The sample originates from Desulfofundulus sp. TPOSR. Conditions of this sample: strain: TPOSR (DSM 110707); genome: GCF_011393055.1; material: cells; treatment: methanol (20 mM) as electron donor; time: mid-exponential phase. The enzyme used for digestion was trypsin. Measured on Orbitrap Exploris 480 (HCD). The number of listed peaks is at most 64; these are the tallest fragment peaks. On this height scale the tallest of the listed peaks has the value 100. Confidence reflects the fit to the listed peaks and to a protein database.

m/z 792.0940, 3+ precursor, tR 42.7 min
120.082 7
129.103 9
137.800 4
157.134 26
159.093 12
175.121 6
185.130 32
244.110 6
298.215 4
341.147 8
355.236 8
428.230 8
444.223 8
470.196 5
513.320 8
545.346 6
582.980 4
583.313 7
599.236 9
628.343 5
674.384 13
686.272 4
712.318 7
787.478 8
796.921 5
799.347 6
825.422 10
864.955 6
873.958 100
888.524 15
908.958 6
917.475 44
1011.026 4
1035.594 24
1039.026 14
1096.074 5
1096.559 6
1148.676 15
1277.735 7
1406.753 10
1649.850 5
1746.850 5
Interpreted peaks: {"120.082": "F immonium", "157.134": "a2", "159.093": "W immonium", "175.121": "y1", "185.130": "b2", "244.110": "internal-GW", "298.215": "b3", "341.147": "internal-PGGE", "355.236": "b4", "470.196": "internal-PGGEE", "545.346": "y4", "599.236": "internal-PGGEEE", "628.343": "b6", "674.384": "y5", "787.478": "y6", "796.921": "y13^2", "825.422": "y14^2", "864.955": "y15-H2O^2", "873.958": "y15^2", "888.524": "y7", "908.958": "y16-NH3^2", "917.475": "y16^2", "1035.594": "y8", "1039.026": "y18^2", "1148.676": "y9", "1277.735": "y10", "1406.753": "y11", "1649.850": "y14"}
Best candidate: ALLGWSPGGEEEIFTLEELKR
How sure: good, 90%
Other candidates: none found
Theoretical neutral mass: 2373.2216 Da
Precursor error: +16.2 ppm
Cleavages seen: 16 of 20
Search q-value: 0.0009
Protein: Glutamate--tRNA ligase (gltX, A0A1M6G3F8)
Location: 279-299
Peptide ends: one end was not made by the enzyme